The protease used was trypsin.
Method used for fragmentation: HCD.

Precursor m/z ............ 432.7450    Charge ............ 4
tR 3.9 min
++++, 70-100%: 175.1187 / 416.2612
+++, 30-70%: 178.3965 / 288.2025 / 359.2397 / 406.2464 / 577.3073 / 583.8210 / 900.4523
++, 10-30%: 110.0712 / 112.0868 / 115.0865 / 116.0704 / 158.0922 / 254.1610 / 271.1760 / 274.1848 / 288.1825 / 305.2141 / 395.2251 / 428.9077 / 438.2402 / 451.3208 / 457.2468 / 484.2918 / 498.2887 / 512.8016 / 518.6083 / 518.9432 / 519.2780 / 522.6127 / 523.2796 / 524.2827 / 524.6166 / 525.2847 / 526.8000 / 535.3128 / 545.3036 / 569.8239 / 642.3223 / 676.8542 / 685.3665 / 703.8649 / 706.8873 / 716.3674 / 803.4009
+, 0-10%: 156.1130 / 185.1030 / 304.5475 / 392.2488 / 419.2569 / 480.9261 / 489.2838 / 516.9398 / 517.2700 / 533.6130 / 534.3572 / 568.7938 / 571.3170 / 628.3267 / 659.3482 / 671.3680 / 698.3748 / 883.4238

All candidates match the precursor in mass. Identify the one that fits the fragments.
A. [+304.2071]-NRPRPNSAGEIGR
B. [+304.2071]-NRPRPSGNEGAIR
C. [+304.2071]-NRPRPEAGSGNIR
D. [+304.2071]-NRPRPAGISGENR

Answer: B

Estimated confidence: 99%
Assignments:
y4	416.2612
y1	175.1187
b8-NH3++	583.8210
y2	288.2025
b4-NH3++	406.2464
y11++	577.3073
y9	900.4523
y3	359.2397
b7-NH3++	526.8000
b10+++	457.2468
b7++	535.3128
y5	545.3036
y2-NH3	271.1760
b2++	288.1825
y1-NH3	158.0922
b9+++	438.2402
b10++	685.3665
y8	803.4009
b10-NH3++	676.8542
b6-NH3++	498.2887
y6-NH3	642.3223
Imm-R-NH3	112.0868
b8+++	395.2251
whole tag	305.2141
y7	716.3674
int(RP)	254.1610
b1	419.2569
y6	659.3482
b11+++	480.9261
y11-NH3++	568.7938
y9-NH3	883.4238